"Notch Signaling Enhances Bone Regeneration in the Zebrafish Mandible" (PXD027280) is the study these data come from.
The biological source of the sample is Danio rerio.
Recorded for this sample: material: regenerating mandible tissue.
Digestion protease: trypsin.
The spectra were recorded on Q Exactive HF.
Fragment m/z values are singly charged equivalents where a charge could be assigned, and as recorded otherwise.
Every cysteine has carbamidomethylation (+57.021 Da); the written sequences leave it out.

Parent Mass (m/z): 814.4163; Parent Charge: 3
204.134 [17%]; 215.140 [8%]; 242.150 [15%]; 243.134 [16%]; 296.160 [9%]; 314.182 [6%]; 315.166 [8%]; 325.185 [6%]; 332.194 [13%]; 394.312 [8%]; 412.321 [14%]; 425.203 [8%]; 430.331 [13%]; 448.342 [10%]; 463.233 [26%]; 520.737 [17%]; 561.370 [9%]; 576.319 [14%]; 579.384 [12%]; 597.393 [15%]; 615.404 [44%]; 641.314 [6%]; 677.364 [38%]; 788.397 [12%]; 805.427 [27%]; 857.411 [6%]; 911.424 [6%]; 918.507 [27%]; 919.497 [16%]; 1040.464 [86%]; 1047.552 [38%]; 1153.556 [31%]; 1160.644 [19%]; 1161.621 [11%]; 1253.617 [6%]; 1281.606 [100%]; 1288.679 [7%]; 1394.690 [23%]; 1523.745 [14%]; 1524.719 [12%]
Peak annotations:
y2 +GK: 204.13
y3 +Q: 332.19
y4 +M: 463.23
y5 +L: 576.32
y6 +T: 677.36
y7 +Q: 805.43
y8 +L: 918.51
y9 +E: 1047.55
y10 +I: 1160.64
y11 +Q: 1288.68
b3 +[Gln->pyro-Glu]-QAL: 296.16
b4 +E: 425.20
b8: 911.42
b9 +E: 1040.46
b9++: 520.74
b10 +L: 1153.56
b11 +Q: 1281.61
b11++: 641.31
b12 +I: 1394.69
b13 +E: 1523.75
y3-H2O: 314.18
y3-NH3: 315.17
y7-NH3: 788.40
a11: 1253.62
int(TL): 215.14
int(LQ): 242.15
int(LE): 243.13
Shortlist: {"[Gln->pyro-Glu]-QALESERNELQIELQTLMQGK": "99%"}
Modifications: cyclisation to pyroglutamate on the N-terminus
Formula: C103H173N29O37S
Monoisotopic mass: 2440.2268 Da
Precursor error: +0.1 ppm
Intensity explained: 77%
Bond coverage: 14 of 20
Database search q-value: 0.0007
Protein match: Myosin-9 isoform X1 (myh9b, A0AC58J082)
Position in protein: 1223-1243
Measured neutral mass: 2440.227 Da
Order taken from the database: Q1-L3, S5-N8, G20-K21